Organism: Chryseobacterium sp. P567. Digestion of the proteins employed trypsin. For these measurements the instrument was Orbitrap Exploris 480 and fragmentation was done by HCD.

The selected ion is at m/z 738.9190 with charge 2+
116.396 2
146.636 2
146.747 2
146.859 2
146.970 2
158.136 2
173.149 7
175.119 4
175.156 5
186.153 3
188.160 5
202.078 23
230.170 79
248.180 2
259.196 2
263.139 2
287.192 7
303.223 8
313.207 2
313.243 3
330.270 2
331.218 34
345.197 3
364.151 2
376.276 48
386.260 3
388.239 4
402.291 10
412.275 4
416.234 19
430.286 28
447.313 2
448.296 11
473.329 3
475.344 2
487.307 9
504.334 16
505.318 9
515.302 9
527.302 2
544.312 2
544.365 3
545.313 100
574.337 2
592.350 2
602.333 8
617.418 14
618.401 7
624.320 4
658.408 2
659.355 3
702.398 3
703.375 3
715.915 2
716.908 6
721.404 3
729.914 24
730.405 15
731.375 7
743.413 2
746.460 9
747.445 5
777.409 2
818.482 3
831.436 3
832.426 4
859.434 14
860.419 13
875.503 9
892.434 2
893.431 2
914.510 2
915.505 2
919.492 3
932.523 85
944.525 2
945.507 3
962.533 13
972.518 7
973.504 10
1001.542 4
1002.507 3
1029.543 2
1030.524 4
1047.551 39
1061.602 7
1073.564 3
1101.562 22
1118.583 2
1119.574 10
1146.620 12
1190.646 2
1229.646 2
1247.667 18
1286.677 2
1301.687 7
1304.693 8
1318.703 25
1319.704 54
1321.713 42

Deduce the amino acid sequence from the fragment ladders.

The 2+ precursor ion, m/z 738.9190, has neutral mass 1475.823 Da.

Reading from the C-terminal end, the y series starts at water plus a proton (19.018):
y1 376.276: +357.258 = K(+229.16)
y2 505.318: +129.042 = E
y3 618.401: +113.083 = L/I
y4 747.445: +129.044 = E
y5 818.482: +71.037 = A
y6 875.503: +57.021 = G
y7 962.533: +87.030 = S
y8 1061.602: +99.069 = V
y9 1190.646: +129.044 = E
Whole peptide (MH+) minus the last y ion: 286.18 = G with the terminal +229.16

The b ions, taken from the N-terminus, build up from a proton (1.007):
b1 287.192: +286.185 = G with the terminal +229.16
b2 416.234: +129.042 = E
b3 515.302: +99.068 = V
b4 602.333: +87.031 = S
b5 659.355: +57.022 = G
b7 859.434: +200.079 = tentatively A + E, order unknown
b8 972.518: +113.084 = L/I
b9 1101.562: +129.044 = E
End of the b ladder to MH+ - H2O: 357.26 = K(+229.16)

The matching peptide is (tmt)-GEVSGAEIEK(tmt); 1475.824 Da is its calculated mass. The masses do not tell L from I, so that choice is not read from the ladders.

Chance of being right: 99%
Ions assigned:
230.17	whole tag
259.20	a1
287.19	b1
376.28	y1
388.24	a2
416.23	b2
487.31	a3
505.32	y2
515.30	b3
574.34	a4
602.33	b4
618.40	y3
659.36	b5
729.91	precursor-H2O++
747.45	y4
818.48	y5
831.44	a7
859.43	b7
875.50	y6
944.53	y7-H2O
945.51	y7-NH3
962.53	y7
972.52	b8
1061.60	y8
1073.56	a9
1101.56	b9
1190.65	y9